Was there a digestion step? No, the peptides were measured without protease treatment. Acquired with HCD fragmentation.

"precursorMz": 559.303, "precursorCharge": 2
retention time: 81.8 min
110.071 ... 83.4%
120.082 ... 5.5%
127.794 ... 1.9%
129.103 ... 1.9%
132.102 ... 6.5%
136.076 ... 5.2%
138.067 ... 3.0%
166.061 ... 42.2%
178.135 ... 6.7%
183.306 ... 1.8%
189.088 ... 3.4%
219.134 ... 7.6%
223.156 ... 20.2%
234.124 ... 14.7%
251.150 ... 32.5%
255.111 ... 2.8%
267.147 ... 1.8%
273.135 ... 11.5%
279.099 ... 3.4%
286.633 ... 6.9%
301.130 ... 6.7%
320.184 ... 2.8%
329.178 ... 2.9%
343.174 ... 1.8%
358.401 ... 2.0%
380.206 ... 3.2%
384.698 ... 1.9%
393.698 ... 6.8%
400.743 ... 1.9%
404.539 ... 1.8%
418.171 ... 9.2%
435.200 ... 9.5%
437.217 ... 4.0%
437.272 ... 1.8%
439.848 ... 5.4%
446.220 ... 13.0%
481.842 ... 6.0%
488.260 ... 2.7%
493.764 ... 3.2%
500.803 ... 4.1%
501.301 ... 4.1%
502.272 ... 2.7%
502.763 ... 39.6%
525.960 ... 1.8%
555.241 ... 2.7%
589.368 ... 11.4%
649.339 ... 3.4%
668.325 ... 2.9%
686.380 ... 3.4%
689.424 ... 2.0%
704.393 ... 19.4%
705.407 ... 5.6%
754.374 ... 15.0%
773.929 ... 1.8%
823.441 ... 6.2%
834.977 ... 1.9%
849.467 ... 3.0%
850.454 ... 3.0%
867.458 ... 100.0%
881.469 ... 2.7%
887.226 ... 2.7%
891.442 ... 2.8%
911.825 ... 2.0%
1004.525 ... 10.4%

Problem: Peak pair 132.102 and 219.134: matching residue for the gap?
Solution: Spacing 87.032 -> serine (S), residue mass 87.032.

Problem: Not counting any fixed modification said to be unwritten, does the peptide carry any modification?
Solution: No, none to report.

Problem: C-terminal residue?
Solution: L/I (leucine or isoleucine).

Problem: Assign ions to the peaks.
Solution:
132.102,y1 +L
219.134,y2 +S
320.184,y3 +T
589.368,y5 +RI
704.393,y6 +D
867.458,y7 +Y
1004.525,y8 +H
502.763,y8++
251.150,b2 +IH
343.174,b5++ +YDR
493.764,b8++ +ITS
686.380,y6-H2O
668.325,b5-NH3
881.469,b7-H2O
223.156,a2
189.088,TS internal
273.135,HY-CO internal
279.099,YD internal
301.130,HY internal
435.200,YDR internal
110.071,H immonium
136.076,Y immonium

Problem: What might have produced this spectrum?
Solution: IHYDRITSL [very strong]

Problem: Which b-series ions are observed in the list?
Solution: b2, b5 and b8.

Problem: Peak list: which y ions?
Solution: y1, y2, y3, y5, y6, y7 and y8.